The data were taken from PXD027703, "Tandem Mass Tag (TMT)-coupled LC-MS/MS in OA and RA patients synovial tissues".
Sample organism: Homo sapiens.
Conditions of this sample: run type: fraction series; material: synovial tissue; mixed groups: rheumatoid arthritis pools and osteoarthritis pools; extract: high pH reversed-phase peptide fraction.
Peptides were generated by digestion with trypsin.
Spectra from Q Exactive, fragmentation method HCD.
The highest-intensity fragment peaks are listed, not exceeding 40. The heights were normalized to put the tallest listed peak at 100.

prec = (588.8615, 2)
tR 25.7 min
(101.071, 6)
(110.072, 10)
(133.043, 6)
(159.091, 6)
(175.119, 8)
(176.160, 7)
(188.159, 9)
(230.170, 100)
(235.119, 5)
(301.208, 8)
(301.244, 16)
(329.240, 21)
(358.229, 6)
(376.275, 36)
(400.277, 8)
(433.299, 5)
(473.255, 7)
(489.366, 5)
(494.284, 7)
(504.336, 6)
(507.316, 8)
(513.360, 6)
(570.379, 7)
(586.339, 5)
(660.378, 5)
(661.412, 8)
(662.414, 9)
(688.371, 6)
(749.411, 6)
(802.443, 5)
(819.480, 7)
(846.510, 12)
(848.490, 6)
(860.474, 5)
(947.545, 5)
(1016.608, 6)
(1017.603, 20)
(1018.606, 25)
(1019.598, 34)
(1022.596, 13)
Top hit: (tmt)-VVNAMGK(tmt) (98%)
Molecular formula: C46[13C]8H95N11[15N]2O13S; Theoretical neutral mass: 1175.7102 Da; Backbone bonds with an ion: 4 of 6; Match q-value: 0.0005; Species: Homo sapiens; Neutral mass: 1175.708 Da; Order not shown by the fragments: N3-M5
Annotation: intact tag (230.170), a1 (301.244), b1 (329.240), y1 (376.275), y2 (433.299), y5 (749.411), y6 (848.490)